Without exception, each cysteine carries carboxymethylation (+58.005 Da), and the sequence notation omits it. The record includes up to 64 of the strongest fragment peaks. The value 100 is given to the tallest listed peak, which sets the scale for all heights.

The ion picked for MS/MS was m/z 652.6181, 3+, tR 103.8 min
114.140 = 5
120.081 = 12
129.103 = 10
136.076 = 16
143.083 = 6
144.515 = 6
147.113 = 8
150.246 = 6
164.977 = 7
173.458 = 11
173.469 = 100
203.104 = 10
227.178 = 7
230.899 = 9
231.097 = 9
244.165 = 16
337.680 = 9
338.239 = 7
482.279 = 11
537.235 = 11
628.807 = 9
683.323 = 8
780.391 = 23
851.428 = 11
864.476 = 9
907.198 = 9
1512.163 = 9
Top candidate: TEEEELDESNPFYEPK
Confidence in the match: strong, 90%
Other contenders: none close
Modifications: none | Chemical formula: C85H122N18O35 | Error: +0.2 ppm | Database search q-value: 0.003 | Source protein: EH domain-binding protein 1 (EHBP1, Q8NDI1) | Location: 361-376 | Measured neutral mass: 1954.832 Da
Fragment matches:
* 147.113 = y1 +K
* 244.165 = y2 +P
* 780.391 = y6
* 231.097 = b2 +TE
* 129.103 = y1-H2O
* 203.104 = a2
* 537.235 = PFYE internal
* 120.081 = F immonium
* 136.076 = Y immonium

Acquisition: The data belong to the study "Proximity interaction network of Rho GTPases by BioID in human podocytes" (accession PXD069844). The sample analysed here came from Homo sapiens. Doxycycline-induced BirA-Rho GTPase, 50 uM biotin 16 h, RIPA lysis, streptavidin pulldown, gel stacking band, trypsin digestion, nanoLC 3 h gradient, Orbitrap Fusion HCD, Mascot search. Sample conditions: material: immortalized podocytes, streptavidin pulldown; treatment: BioID bait Rac1; genotype: wild type. The protein sample was treated with trypsin for digestion. The instrument in this experiment was Orbitrap Fusion.